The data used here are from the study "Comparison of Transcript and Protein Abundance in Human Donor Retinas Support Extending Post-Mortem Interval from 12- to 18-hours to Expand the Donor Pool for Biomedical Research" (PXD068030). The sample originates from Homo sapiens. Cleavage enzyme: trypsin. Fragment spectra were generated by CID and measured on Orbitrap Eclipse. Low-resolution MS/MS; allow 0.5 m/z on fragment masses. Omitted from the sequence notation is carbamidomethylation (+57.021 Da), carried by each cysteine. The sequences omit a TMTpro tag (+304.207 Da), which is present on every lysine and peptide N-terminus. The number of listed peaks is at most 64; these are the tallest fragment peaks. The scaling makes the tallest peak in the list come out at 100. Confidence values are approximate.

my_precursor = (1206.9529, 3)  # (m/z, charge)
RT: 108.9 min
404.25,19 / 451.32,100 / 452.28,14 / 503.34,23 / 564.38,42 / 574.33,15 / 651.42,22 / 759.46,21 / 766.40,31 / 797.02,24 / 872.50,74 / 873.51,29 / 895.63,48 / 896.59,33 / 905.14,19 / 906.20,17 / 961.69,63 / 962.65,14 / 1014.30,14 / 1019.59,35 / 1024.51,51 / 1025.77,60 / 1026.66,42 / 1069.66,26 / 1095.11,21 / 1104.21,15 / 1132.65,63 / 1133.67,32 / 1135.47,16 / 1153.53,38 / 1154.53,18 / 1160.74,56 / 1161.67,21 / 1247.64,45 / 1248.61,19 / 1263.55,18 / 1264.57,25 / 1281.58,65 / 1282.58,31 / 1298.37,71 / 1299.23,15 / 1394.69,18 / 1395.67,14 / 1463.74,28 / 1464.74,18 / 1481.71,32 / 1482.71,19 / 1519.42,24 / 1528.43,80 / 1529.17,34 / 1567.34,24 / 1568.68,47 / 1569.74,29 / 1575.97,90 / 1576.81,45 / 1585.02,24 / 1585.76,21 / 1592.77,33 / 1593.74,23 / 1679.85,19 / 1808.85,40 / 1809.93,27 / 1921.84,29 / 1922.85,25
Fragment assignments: 404.25 [b1+], 451.32 [y1+], 452.28 [y1+ M+1], 503.34 [b2+], 564.38 [y2+], 574.33 [b3+], 651.42 [y3+], 759.46 [b5+], 766.40 [y4+], 797.02 [b12++], 872.50 [b6+], 873.51 [b6+ M+1], 895.63 [y5+], 896.59 [y5+ M+1], 905.14 [b14++], 961.69 [b15++], 1014.30 [y15++], 1019.59 [b7+], 1024.51 [y6+], 1025.77 [b16++], 1069.66 [b17++ or y16-H2O++], 1104.21 [b18-H2O++], 1132.65 [b8+], 1133.67 [b8+ M+1], 1135.47 [y7-H2O+], 1153.53 [y7+], 1154.53 [y7+ M+1], 1160.74 [b19-H2O++], 1247.64 [b9+], 1248.61 [b9+ M+1], 1263.55 [y8-H2O+], 1264.57 [y8-NH3+], 1281.58 [y8+], 1282.58 [y8+ M+1], 1298.37 [b21++], 1394.69 [y9+], 1395.67 [y9+ M+1], 1463.74 [b11+], 1464.74 [b11+ M+1], 1481.71 [y10+], 1482.71 [y10+ M+1], 1519.42 [b25-H2O++], 1528.43 [b25++], 1568.68 [y11+], 1569.74 [y11+ M+1], 1575.97 [b26-H2O++], 1585.02 [b26++], 1592.77 [b12+], 1593.74 [b12+ M+1], 1679.85 [b13+], 1808.85 [b14+], 1809.93 [b14+ M+1], 1921.84 [b15+ or y14-H2O+]
Assignment: VVAGQIFLDSEESELESSIQEEEDSLK (99%)
Elemental formula: C144[13C]14H254N32[15N]4O59
Calculated mass: 3617.8333 Da
Precursor error: +1.0 ppm
Bond coverage: 24 of 26